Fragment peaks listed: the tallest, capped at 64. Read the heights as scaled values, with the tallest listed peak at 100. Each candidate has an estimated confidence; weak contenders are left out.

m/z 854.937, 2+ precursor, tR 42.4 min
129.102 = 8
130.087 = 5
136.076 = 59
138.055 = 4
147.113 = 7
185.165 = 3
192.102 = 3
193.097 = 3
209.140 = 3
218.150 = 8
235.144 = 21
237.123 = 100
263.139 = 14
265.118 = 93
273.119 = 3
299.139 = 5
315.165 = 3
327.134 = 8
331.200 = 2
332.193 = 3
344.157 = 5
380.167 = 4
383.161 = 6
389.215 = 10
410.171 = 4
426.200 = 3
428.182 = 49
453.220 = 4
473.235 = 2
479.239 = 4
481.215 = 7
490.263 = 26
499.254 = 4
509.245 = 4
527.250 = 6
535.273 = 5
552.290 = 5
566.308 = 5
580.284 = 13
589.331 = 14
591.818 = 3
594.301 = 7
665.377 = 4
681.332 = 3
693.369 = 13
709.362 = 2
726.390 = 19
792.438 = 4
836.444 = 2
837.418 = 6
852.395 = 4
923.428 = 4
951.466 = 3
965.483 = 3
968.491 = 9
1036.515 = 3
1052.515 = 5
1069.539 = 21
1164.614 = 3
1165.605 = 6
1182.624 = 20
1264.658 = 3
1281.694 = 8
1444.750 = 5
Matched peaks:
* 147.11 = y1
* 218.15 = y2
* 332.19 = y3
* 389.22 = y4
* 490.26 = y5
* 589.33 = y6
* 726.39 = y7
* 968.49 = y9
* 1069.54 = y10
* 535.27 = y10++
* 1182.62 = y11
* 591.82 = y11++
* 1281.69 = y12
* 1444.75 = y13
* 265.12 = b2
* 428.18 = b3
* 527.25 = b4
* 129.10 = y1-H2O
* 130.09 = y1-NH3
* 315.17 = y3-NH3
* 473.24 = y5-NH3
* 709.36 = y7-NH3
* 836.44 = y8-H2O
* 951.47 = y9-NH3
* 1052.52 = y10-NH3
* 1164.61 = y11-H2O
* 1165.61 = y11-NH3
* 1264.66 = y12-NH3
* 410.17 = b3-H2O
* 509.25 = b4-H2O
* 837.42 = b7-H2O
* 965.48 = b8-H2O
* 237.12 = a2
* 499.25 = a4
* 235.14 = internal YV-CO
* 263.14 = internal YV
* 273.12 = internal TGN
* 299.14 = internal YY-CO
* 327.13 = internal YY
* 344.16 = internal TNQ
* 380.17 = internal NQH
* 426.20 = internal YYV
* 479.24 = internal NQHV
* 481.22 = internal TNQH
* 136.08 = imm Y
Best match: TYYVLTNQHVTGNAK (0.99)
Chemical formula: C76H117N21O24
Share of listed intensity explained: 87%
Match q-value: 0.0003
Protein: Trypsin domain/PDZ domain protein (TDE_2300, Q73KB9)
Order not shown by the fragments: T1-Y2, N7-Q8

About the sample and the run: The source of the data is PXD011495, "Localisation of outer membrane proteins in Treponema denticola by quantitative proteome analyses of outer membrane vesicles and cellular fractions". Source species: Treponema denticola ATCC 35405. The proteins underwent trypsin digestion. Precursors were fragmented using HCD; instrument: Q Exactive.